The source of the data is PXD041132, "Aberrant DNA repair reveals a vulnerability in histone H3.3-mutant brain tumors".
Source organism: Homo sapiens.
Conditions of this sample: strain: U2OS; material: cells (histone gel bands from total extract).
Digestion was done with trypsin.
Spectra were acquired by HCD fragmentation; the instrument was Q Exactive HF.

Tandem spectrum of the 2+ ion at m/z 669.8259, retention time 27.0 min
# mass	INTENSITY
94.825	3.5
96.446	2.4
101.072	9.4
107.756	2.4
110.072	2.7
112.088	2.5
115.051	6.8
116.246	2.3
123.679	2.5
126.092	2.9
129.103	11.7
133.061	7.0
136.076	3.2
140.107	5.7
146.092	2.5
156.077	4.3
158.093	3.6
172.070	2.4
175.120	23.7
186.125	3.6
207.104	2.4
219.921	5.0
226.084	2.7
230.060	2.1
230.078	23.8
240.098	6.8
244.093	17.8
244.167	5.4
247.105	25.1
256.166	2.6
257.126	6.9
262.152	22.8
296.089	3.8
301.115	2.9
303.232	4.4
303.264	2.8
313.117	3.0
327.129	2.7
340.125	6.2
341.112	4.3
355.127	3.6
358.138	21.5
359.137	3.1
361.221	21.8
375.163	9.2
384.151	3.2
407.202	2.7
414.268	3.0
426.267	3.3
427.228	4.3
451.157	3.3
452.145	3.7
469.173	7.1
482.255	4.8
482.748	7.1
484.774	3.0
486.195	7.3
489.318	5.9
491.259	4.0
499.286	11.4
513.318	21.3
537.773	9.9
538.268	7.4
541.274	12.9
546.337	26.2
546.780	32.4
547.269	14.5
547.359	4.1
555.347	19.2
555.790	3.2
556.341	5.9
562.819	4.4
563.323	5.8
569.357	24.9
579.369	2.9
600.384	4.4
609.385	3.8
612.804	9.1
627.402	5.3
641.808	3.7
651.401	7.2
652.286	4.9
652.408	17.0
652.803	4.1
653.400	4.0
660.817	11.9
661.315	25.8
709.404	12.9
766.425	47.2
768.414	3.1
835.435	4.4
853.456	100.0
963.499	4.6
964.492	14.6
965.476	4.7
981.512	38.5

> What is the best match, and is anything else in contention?
GGDQQSGYGKVSR
Match confidence: 0.99
Next best: n/a

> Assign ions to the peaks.
175.120 y1+; 262.152 y2+; 361.221 y3+; 489.318 y4+; 546.337 y5+; 709.404 y6+; 766.425 y7+; 853.456 y8+; 427.228 y8++; 981.512 y9+; 491.259 y9++; 612.804 y11++; 115.051 b2+; 230.078 b3+; 358.138 b4+; 486.195 b5+; 158.093 y1-NH3+; 835.435 y8-H2O+; 963.499 y9-H2O+; 964.492 y9-NH3+; 482.255 y9-H2O++; 482.748 y9-NH3++; 546.780 y10-NH3++; 340.125 b4-H2O+; 341.112 b4-NH3+; 469.173 b5-NH3+; 660.817 parent-H2O++; 661.315 parent-NH3++; 186.125 internal GK; 244.093 internal DQ; 257.126 internal QQ; 301.115 internal GDQ; 101.072 imm Q; 112.088 imm R-NH3; 136.076 imm Y

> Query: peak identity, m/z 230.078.
The identity of the m/z 230.078 peak is b3+: the first 3 residues (GGD), charge 1+.

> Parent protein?
Isoform 3 of Heterogeneous nuclear ribonucleoprotein D0 (HNRNPD, Q14103-3), residues 283 to 295.

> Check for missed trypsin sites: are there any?
Cleavage did not occur after K10; the total is 1.

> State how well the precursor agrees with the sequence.
Referenced to the computed m/z of 669.8235, the error is +3.6 ppm.